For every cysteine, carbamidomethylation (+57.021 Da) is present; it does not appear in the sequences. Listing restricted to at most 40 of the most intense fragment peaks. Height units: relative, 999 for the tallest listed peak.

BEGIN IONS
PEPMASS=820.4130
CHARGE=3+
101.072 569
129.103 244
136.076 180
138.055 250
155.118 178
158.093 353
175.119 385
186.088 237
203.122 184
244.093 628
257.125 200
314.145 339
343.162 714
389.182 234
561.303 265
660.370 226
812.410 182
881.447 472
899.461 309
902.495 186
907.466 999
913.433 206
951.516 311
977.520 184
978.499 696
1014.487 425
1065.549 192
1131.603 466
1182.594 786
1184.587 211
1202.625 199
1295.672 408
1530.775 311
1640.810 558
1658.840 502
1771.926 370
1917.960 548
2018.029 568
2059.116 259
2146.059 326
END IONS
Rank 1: NAQQVM(ox)LQAQEATQQ(deam)LVEKER
Chance of being right: 95%
Other candidates: -
Modified residues: oxidation on M6 and deamidation on Q15
Formula: C101H171N31O38S
Intensity explained: 32%
Backbone bonds with an ion: 11 of 20
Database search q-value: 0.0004
Protein: Kinesin-like protein (Tb10.61.1750, Q388B7)
Location: 295-315
Organism: Trypanosoma brucei
Order taken from the database: N1-A2, V5-M6, A9-A12, T13-Q14, Q15-L16, E18-E20
Labelled peaks: 175.119 [y1 +R], 561.303 [y4 +EKE], 660.370 [y5 +V], 902.495 [y7 +Q(deam)L], 1131.603 [y9 +TQ], 1530.775 [y13], 1658.840 [y14 +Q], 1771.926 [y15 +L], 2018.029 [y17 +VM(ox)], 186.088 [b2 +NA], 314.145 [b3 +Q], 158.093 [a2], 101.072 [Imm-Q]

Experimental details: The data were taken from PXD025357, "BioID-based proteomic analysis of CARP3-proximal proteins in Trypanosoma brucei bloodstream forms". The biological source of the sample is Trypanosoma brucei. The sample: material: cells; time: bloodstream form. Protein digestion was performed with trypsin. Spectra from Q Exactive. Processing: isotope clusters collapsed and converted to charge 1; other peaks left as measured.